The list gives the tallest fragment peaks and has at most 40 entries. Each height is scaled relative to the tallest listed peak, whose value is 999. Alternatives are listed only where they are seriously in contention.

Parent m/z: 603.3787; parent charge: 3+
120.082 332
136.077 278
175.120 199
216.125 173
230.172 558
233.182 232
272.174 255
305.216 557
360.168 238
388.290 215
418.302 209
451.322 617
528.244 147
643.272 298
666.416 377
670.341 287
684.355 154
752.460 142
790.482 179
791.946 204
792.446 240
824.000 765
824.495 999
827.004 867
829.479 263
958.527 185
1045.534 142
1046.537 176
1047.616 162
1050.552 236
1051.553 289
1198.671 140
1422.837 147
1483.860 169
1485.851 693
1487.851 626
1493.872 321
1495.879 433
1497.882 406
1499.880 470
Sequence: (tmtpro)-LK(tmtpro)EYSQK(tmtpro)
Posterior probability: 90%
Other possibilities: nothing close
Chemical formula: C64[13C]21H141N13[15N]6O22
Precursor mass error: +6.5 ppm
Explained intensity: 19%
Backbone bonds with an ion: 5 of 6
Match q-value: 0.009
Order taken from the database: S5-Q6
Peak identities: Y immonium = 136.077, tag ion = 305.216, b1 = 418.302, y1 = 451.322, y3 = 666.416, y4 = 829.479, y5 = 958.527

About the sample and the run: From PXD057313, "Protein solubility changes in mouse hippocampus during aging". The sample was prepared from Mus musculus. Sample details: run type: fraction series; material: hippocampus; fraction: 20. Digestion: trypsin. Acquisition: HCD on Orbitrap Exploris 480.